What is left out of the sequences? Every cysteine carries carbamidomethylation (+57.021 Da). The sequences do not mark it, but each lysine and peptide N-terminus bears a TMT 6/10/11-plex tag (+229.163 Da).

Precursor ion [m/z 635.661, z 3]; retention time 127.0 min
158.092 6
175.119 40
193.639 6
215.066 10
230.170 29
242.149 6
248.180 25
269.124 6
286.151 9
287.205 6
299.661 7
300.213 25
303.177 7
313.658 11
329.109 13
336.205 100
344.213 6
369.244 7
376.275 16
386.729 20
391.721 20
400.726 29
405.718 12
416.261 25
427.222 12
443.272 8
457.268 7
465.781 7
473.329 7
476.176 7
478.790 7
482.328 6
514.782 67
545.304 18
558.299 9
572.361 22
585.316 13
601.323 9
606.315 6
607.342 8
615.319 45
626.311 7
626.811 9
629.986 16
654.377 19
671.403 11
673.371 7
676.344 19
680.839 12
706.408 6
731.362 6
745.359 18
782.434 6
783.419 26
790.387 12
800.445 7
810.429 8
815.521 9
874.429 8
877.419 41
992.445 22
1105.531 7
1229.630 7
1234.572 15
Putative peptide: RIGDELDSNMELQR, almost certain, 99%
Modified residues: only the fixed ones | Calculated mass: 1903.9625 Da | Backbone bonds with an ion: 11 of 13 | Source protein: Apoptosis regulator BAX (BAX, Q07812) | Measured neutral mass: 1903.961 Da | Stretches of unproven order: I2-D4
Peak identities: 336.205 b4^2, 514.782 b7^2, 615.319 b9^2, 877.419 y7, 175.119 y1, 230.170 whole tag, 400.726 b5^2, 783.419 b5-17, 416.261 y3, 992.445 y8, 391.721 b5-18^2, 676.344 y5, 654.377 b4-17, 545.304 y4, 745.359 b11^2, 629.986 prec-17^3, 1234.572 y10, 790.387 y6, 680.839 b10^2, 671.403 b4, 558.299 b8^2, 286.151 y2-17, 303.177 y2, 1229.630 b9, 1105.531 y9, 457.268 b6^2, 800.445 b5, 242.149 int LQ, 606.315 b9-18^2, 482.328 b2-17, 193.639 b1^2, 158.092 y1-17, 782.434 b5-18

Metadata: Source organism: Homo sapiens. Sample details: material: lung tissue; clinical group: never-smoker lung adenocarcinoma without EGFR or ALK alteration; extract: tryptic peptides, high-pH reversed-phase fraction, global proteome; fraction: 18. Protease used: trypsin. Measured on Q Exactive (HCD).